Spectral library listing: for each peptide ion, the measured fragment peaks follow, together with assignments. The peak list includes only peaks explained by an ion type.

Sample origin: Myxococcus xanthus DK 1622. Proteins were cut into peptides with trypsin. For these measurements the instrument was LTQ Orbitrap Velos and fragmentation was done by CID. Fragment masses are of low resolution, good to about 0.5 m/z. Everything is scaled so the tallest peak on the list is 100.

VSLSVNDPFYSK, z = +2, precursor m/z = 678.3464
234.3 8 y2
369.2 8 b4-H2O
387.2 7 b4
397.2 6 y3
458.3 10 a5
468.3 11 b5-H2O
486.3 12 b5
526.2 7 y4-H2O
585.3 25 y10++
628.9 8 y11++
641.3 28 y5
642.4 6 y5 13C
697.4 5 b7-H2O
715.4 11 b7
756.4 21 y6
812.5 15 b8
813.6 5 b8 13C
870.4 100 y7
871.4 26 y7 13C
969.5 16 y8
970.7 9 y8 13C
1056.5 40 y9
1057.6 10 y9 13C
1169.6 7 y10
Posterior probability: 0.99

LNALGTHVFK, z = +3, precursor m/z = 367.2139
228.1 22 b2
282.2 4 b3-NH3
299.2 6 b3
344.7 42 y6++
401.4 18 y7++
436.9 100 y8++
494.0 53 y9++
688.4 7 y6
689.6 3 y6 13C
801.5 2 y7
Posterior probability: 0.99

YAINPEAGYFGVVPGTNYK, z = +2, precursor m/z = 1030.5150
661.4 13 y6-H2O
679.4 100 y6
680.5 10 y6 13C
688.5 4 b6
742.5 5 b7-NH3
759.5 3 b7
778.4 26 y7
779.5 6 y7 13C
934.7 15 y9
935.6 8 y9 13C
1081.6 11 y10
1082.6 3 y10 13C
1244.7 6 y11
1282.7 17 b12
1301.7 18 y12
1302.7 5 y12 13C
1364.7 10 b13-NH3
1372.7 8 y13
1381.8 59 b13
1382.8 21 b13 13C
1598.8 30 y15
1599.9 6 y15 13C
1809.0 6 y17-NH3
Posterior probability: 0.99

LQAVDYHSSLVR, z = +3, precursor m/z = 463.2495
225.2 6 b2-NH3
242.1 17 b2
313.4 3 b3
431.3 20 y7++
489.0 3 y8++
527.3 10 b5
528.4 2 b5 13C
538.5 11 y9++
561.4 4 y5
574.1 100 y10++
629.3 8 y11-NH3++ or y11-H2O++
638.1 10 y11++
Posterior probability: 0.99